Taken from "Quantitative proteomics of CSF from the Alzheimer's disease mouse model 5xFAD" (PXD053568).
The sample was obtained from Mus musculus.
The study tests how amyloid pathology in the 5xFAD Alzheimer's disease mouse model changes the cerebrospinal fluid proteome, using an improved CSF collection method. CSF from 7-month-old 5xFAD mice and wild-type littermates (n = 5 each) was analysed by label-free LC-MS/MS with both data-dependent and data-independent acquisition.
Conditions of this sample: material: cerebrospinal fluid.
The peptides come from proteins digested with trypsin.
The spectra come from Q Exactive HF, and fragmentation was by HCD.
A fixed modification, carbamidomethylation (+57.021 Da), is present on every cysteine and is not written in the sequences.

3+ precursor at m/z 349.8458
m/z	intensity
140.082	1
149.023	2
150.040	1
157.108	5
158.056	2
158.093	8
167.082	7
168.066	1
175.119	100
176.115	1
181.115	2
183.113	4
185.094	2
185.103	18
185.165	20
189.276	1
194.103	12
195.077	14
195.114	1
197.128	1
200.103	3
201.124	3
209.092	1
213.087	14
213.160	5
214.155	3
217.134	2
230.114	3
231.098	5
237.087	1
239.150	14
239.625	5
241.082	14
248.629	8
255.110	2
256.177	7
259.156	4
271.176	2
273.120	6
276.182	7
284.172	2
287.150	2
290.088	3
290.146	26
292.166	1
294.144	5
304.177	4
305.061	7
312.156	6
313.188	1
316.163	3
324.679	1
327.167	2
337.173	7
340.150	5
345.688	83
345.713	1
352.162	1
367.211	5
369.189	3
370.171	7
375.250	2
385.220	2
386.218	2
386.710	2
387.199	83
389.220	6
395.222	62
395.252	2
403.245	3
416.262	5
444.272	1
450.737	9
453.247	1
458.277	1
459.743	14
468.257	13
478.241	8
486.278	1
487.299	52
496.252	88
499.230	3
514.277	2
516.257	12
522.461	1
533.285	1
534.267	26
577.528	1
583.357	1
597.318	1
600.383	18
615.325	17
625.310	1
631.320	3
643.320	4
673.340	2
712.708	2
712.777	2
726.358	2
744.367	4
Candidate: EEVRFPDR
Match probability: 0.99
Elemental formula: C45H70N14O15
Calculated monoisotopic mass: 1046.5145 Da
Precursor mass error: +1.0 ppm
Bond coverage: 7 of 7
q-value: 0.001
Protein's organism: Mus musculus
Residues whose order the peaks leave open: none
Ion assignments:
157.108 y1-18
158.093 y1-17
175.119 y1
185.094 int PD-28
194.103 y3^2
213.087 int PD
231.098 a2
241.082 b2-18
248.629 b4-18^2
256.177 int VR
273.120 y2-17
276.182 int RF-28
290.146 y2
304.177 int RF
337.173 y5-17^2
340.150 b3-18
345.688 y5^2
367.211 int EVR-18
369.189 y3-18
370.171 y3-17
385.220 int EVR
386.218 y6-18^2
386.710 y6-17^2
387.199 y3
395.222 y6^2
403.245 int VRF
450.737 y7-18^2
459.743 y7^2
496.252 b4-18
516.257 y4-18
534.267 y4
643.320 b5-18
673.340 y5-17